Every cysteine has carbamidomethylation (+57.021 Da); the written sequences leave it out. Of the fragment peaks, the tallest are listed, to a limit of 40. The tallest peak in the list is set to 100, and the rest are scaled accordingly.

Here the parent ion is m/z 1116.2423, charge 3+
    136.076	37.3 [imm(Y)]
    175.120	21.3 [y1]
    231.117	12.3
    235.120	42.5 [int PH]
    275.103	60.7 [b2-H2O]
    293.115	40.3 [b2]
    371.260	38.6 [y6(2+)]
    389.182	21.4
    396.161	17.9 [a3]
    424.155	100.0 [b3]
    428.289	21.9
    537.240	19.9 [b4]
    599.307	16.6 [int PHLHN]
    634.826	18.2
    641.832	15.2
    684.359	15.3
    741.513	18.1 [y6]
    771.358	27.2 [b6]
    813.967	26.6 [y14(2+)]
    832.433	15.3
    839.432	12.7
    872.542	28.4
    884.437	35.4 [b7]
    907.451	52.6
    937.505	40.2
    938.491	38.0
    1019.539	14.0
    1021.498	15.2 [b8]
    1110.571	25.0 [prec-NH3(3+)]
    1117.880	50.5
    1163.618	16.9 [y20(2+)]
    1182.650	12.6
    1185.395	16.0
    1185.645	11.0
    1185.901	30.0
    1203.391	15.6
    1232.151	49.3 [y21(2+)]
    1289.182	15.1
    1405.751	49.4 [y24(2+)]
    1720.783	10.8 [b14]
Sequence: (ac)-SYMLPHLHNGWQVDQAILSEEDRVVVIR
Chance of being right: 90%
Modified residues: acetylation on the N-terminus
Elemental formula: C149H232N42O44S
Error: +3.7 ppm
Share of listed intensity explained: 59%
Bonds covered: 9 of 27
Observed mass: 3345.705 Da
Order not fixed by the main ion series: S1-Y2, P5-H6, N9-D14, Q15-D22, R23-I27

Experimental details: Source organism: Homo sapiens. Proteins were proteolysed with trypsin. Fragmentation type: HCD.